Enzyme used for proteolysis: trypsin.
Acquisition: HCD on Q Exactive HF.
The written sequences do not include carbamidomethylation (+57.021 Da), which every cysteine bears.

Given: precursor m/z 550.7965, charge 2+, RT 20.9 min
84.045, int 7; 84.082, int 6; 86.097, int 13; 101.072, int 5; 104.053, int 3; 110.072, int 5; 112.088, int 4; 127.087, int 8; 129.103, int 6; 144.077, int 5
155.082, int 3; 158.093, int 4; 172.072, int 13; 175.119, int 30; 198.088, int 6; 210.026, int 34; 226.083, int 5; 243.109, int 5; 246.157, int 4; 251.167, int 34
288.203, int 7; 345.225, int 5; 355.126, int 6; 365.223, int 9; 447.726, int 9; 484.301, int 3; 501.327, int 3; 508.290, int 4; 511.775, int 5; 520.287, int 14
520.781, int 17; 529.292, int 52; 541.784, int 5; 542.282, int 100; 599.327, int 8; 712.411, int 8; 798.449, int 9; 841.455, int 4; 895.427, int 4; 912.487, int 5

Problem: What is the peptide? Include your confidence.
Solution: [Carbamyl]-QAELDRVAR
Conf.: 90%

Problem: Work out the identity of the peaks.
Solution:
parent-NH3^2 542.282
y4^2 251.167
y1 175.119
Imm-L/I 86.097
b1 172.072
y6^2 365.223
y6-NH3 712.411
y5-NH3 599.327
Imm-E-H2O 84.045
b3-NH3 355.126
y3 345.225
Imm-Q 101.072
y8-NH3 912.487
b2-NH3 226.083
b2 243.109
parent-H2O^2 541.784
a1 144.077
Imm-R-NH3 112.088
y1-NH3 158.093
y7-NH3 841.455
y2 246.157
y4-NH3 484.301
y4 501.327

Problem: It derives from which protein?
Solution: 2-(R)-hydroxypropyl-CoM dehydrogenase (xecD, A0A0S4KPC8), residues 40 to 48.

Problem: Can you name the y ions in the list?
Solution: y1, y2, y3, y4 and y6.